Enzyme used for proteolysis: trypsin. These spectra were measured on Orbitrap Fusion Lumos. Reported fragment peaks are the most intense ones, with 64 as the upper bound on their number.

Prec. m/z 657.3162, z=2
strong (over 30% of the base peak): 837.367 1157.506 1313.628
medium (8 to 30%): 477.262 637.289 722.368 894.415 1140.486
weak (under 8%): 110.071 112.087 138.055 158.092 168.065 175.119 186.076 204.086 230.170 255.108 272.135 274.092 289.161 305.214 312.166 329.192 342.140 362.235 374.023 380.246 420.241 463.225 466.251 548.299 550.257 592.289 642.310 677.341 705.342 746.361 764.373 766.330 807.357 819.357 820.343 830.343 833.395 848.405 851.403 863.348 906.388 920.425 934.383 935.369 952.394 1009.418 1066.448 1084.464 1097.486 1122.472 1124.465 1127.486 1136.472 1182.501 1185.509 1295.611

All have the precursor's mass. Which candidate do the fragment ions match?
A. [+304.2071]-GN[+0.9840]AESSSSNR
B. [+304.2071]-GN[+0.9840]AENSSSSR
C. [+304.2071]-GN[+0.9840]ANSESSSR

A, namely [+304.2071]-GN[+0.9840]AESSSSNR. Matched b and y ions per candidate: 14 for A, 9 for B and 7 for C.

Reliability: firm
Ion assignments: 112.087 immonium R-NH3, 158.092 y1-NH3, 175.119 y1, 272.135 y2-NH3, 289.161 y2, 305.214 cleaved tag, 362.235 b1, 463.225 y4, 477.262 b2, 548.299 b3, 550.257 y5, 637.289 y6, 677.341 b4, 746.361 b5-H2O, 764.373 b5, 766.330 y7, 819.357 y8-H2O, 820.343 y8-NH3, 833.395 b6-H2O, 837.367 y8, 851.403 b6, 920.425 b7-H2O, 934.383 y9-H2O, 935.369 y9-NH3, 952.394 y9, 1313.628 precursor